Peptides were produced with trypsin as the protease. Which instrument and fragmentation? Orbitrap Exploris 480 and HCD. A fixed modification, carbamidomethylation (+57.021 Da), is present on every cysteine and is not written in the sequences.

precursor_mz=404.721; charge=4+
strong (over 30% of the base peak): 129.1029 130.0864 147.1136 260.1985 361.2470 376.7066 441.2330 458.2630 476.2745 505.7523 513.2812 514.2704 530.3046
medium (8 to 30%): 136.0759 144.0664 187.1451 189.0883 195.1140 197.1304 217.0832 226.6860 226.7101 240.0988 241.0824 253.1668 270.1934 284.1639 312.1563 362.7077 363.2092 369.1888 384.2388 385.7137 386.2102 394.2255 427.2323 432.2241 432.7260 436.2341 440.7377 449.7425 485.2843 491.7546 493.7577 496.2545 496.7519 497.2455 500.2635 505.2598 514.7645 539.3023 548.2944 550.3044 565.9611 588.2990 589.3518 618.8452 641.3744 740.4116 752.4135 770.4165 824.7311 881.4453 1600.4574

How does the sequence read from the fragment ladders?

The precursor at m/z 404.721, charge 4+, has a neutral mass of 1614.855 Da.

Starting from water plus a proton (19.018), the y series reads from the C-terminus:
y1 147.1136: +128.0958 = K
y2 260.1985: +113.0849 = L/I
y3 361.2470: +101.0485 = T
y4 476.2745: +115.0275 = D
y5 589.3518: +113.0773 = L/I
Remaining mass between the last y ion and MH+: 1026.51 = a gap, left open

The b-ion series, read from the N-terminus, with a start of 1.007 (one proton):
b2 270.1934: +269.1861 = a gap (could be L/I + R, in either order)
b3 384.2388: +114.0454 = N
b4 513.2812: +129.0424 = E
b5 641.3744: +128.0932 = K
b6 770.4165: +129.0421 = E

Across the two ladders, b 770.4165 to the complement of y 589.3518: 257.10 = a gap (could be A + W, or C(+57.02) + P, or E + Q, in either order)

Together the steps give {269.1861}NEKE{257.10}LDTLK, with each open stretch written as its mass. Mass does not tell L from I, so L stands for either.

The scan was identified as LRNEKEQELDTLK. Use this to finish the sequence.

LR weighs 269.185, for the gap of 269.1861.
QE weighs 257.101, for the gap of 257.10.
Whole peptide: calculated 1614.858 Da, measured 1614.855.

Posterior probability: 0.99
Marked peaks:
476.2745 → y4
147.1136 → y1
513.2812 → b4
441.2330 → b7-NH3^2
376.7066 → b6-H2O^2
129.1029 → y1-H2O
260.1985 → y2
361.2470 → y3
514.2704 → b8^2
505.7523 → b8-NH3^2
130.0864 → y1-NH3
458.2630 → y4-H2O
253.1668 → b2-NH3
449.7425 → b7^2
217.0832 → internal DT
505.2598 → b8-H2O^2
752.4135 → b6-H2O
589.3518 → y5
189.0883 → internal DT-CO
385.7137 → b6^2
641.3744 → b5
270.1934 → b2
485.2843 → a4
440.7377 → b7-H2O^2
881.4453 → b7-NH3
384.2388 → b3
496.2545 → b4-NH3
770.4165 → b6